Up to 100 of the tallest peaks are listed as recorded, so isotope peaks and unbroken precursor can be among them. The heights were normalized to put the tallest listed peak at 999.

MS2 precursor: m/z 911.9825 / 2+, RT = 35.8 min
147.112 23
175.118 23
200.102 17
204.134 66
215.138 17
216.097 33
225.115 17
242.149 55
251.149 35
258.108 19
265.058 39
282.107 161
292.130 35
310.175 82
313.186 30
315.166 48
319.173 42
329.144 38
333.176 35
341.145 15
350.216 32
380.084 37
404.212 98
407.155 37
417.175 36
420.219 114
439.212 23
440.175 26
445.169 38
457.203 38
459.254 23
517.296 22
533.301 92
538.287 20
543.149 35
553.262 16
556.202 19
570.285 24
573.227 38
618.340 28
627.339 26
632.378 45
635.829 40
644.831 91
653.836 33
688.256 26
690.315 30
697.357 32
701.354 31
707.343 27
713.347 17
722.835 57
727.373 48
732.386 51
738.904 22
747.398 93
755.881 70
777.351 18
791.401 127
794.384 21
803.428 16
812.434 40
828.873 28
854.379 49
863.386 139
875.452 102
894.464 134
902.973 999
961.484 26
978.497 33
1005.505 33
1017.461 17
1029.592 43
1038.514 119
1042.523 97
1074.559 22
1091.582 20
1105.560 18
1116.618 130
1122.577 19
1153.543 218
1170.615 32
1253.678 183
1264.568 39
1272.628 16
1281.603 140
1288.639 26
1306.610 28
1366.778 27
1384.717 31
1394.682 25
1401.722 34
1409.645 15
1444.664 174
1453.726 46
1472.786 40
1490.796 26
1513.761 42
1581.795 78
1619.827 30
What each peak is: 147.112 [y1+]; 200.102 [b2+]; 204.134 [y2+]; 215.138 [internal-TI]; 216.097 [internal-NT]; 251.149 [internal-IH]; 258.108 [internal-EQ]; 315.166 [y3-H2O+]; 329.144 [b3+]; 333.176 [y3+]; 404.212 [y4+]; 440.175 [b4-NH3+]; 457.203 [b4+]; 517.296 [y5+]; 553.262 [b5-NH3+]; 570.285 [b5+]; 618.340 [y6+]; 627.339 [y12++]; 644.831 [b12-H2O++]; 653.836 [b12++]; 690.315 [b6-NH3+]; 707.343 [b6+]; 732.386 [y7+]; 738.904 [y14-H2O++]; 777.351 [b7-NH3+]; 803.428 [y15-H2O++]; 812.434 [y15++]; 902.973 [p-H2O++]; 978.497 [b9+]; 1029.592 [y10+]; 1074.559 [b10-NH3+]; 1091.582 [b10+]; 1116.618 [y11+]; 1253.678 [y12+]; 1472.786 [b14-H2O+]; 1490.796 [b14+]; 1619.827 [b15+]
Leading candidate: QAEQIHSAIINTIAEGK
Chance of being right: 0.99
Elemental formula: C78H131N23O27
Intensity explained: 42%
Bonds covered: 14 of 16
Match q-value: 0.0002
Observed mass: 1821.950 Da
Stretches of unproven order: Q1-A2, A8-I9
Another precursor seems to contribute: IQAGPADKPMIYVEYK [z=2] - 242.149 [b2+]; 310.175 [y2+]; 313.186 [b3+]; 538.287 [y4+]; 1042.523 [y8+]; 1170.615 [y9+]; 1384.717 [b13+]; 1453.726 [y12+]; 1513.761 [b14+]; 1581.795 [y14+]

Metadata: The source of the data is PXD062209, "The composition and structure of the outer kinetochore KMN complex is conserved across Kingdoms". This sample is of Arabidopsis thaliana origin. The sample: material: cell suspension culture; extract: GSrhino affinity purification, on-bead digest. For digestion, trypsin was used. The instrument in this experiment was Q Exactive.